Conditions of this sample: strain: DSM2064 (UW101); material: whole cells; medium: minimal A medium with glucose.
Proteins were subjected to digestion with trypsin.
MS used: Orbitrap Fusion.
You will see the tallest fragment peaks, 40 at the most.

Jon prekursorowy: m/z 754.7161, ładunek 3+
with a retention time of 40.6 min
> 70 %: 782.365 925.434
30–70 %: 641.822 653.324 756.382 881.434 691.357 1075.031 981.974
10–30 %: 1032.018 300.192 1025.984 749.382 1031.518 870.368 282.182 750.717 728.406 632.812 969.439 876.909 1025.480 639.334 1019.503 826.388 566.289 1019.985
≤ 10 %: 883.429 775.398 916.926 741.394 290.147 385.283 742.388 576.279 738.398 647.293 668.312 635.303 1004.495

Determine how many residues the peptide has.
It contains 20 residues.

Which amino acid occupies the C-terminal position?
Residue: arginine (R).

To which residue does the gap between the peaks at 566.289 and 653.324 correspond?
Difference 87.035, in line with serine (S) (residue mass 87.032).

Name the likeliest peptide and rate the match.
ISVLPTHAFNSDVVESYLDR
Chance of being right: 99%

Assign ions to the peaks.
* 290.147 = y(2) +DR
* 566.289 = y(4) +YL
* 653.324 = y(5) +S
* 782.365 = y(6) +E
* 881.434 = y(7) +V
* 826.388 = y(14)++
* 876.909 = y(15)++ +T
* 925.434 = y(16)++ +P
* 981.974 = y(17)++ +L
* 1031.518 = y(18)++ +V
* 1075.031 = y(19)++ +S
* 300.192 = b(3) +ISV
* 641.822 = b(12)++
* 691.357 = b(13)++ +V
* 916.926 = y(16)-NH3++
* 282.182 = b(3)-H2O
* 632.812 = b(12)-H2O++
* 668.312 = internal PTHAFN
* 1032.018 = y(18)++ 13C

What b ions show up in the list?
b3, b12 and b13.

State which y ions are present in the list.
y2, y4, y5, y6, y7, y14, y15, y16, y17, y18 and y19.